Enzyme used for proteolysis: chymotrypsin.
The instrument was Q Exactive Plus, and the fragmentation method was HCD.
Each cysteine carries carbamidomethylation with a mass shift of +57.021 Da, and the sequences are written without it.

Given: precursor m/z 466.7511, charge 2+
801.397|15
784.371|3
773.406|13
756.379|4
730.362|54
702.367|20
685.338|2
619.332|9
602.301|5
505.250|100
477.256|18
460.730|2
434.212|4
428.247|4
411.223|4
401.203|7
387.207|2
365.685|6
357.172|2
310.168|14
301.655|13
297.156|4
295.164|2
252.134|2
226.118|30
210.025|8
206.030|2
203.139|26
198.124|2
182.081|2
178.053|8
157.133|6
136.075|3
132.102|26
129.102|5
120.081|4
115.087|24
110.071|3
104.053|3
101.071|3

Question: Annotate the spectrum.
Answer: 101.071 is immonium Q, 132.102 is y1+, 136.075 is immonium Y, 198.124 is internal-PQ-CO, 203.139 is y2+, 226.118 is internal-PQ, 297.156 is internal-APQ, 301.655 is b6++, 357.172 is b7-NH3++, 365.685 is b7++, 401.203 is b8++, 411.223 is y4-NH3+, 428.247 is y4+, 434.212 is b4+, 477.256 is a5+, 505.250 is b5+, 602.301 is b6+, 702.367 is a7+, 730.362 is b7+, 773.406 is a8+, 784.371 is b8-NH3+, 801.397 is b8+

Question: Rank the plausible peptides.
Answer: RYGGAPQAL - 0.99

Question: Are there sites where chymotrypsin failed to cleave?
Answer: 1 missed, following Y2.

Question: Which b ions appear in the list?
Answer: b4, b5, b6, b7 and b8.

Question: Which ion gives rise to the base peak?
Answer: Ion: b5+. m/z: 505.250. Corresponds to the first 5 residues (RYGGA), charge 1+.